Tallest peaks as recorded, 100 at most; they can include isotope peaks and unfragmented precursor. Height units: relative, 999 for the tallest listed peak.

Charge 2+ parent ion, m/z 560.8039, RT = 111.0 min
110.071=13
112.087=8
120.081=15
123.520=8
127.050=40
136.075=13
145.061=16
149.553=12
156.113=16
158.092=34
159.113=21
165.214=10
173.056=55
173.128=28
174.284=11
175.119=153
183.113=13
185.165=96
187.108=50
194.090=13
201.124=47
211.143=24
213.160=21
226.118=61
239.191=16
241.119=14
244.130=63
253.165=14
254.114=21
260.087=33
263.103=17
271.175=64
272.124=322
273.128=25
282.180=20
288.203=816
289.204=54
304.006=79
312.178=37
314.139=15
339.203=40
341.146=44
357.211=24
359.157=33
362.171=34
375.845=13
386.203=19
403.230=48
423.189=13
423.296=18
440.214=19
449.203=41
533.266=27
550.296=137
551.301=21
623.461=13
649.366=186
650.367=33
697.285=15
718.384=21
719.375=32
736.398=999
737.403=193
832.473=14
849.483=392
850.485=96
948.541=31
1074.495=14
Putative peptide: GDVISVFDLR
Probability: 99%
Formula: C50H81N13O16 | Mass error: +0.7 ppm | Matched intensity: 85% | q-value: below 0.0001 | Species: Helicobacter cinaedi
Assigned peaks:
- imm R-NH3, 112.087
- imm F, 120.081
- a2, 145.061
- y1-NH3, 158.092
- internal-SV-CO, 159.113
- b2, 173.056
- internal-IS-CO, 173.128
- y1, 175.119
- internal-IS-H2O, 183.113
- internal-VI-CO, 185.165
- internal-SV, 187.108
- internal-IS, 201.124
- internal-VI, 213.160
- a3, 244.130
- b3-H2O, 254.114
- internal-FD, 263.103
- y2-NH3, 271.175
- b3, 272.124
- b3 13C, 273.128
- y2, 288.203
- y2 13C, 289.204
- internal-VFD, 362.171
- y3-NH3, 386.203
- y3, 403.230
- internal-SVFD, 449.203
- y4-NH3, 533.266
- y4, 550.296
- y4 13C, 551.301
- y5, 649.366
- y5 13C, 650.367
- y6-NH3, 719.375
- y6, 736.398
- y6 13C, 737.403
- y7, 849.483
- y7 13C, 850.485

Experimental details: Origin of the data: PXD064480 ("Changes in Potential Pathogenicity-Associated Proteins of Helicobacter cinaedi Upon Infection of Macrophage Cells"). The biological material was derived from Helicobacter cinaedi CCUG 18818 = ATCC BAA-847. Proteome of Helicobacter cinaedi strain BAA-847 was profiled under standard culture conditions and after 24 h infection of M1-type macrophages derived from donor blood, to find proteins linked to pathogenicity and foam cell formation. Conditions of this sample: strain: ATCC BAA-847. The proteins had been digested by trypsin. The data come from Q Exactive HF.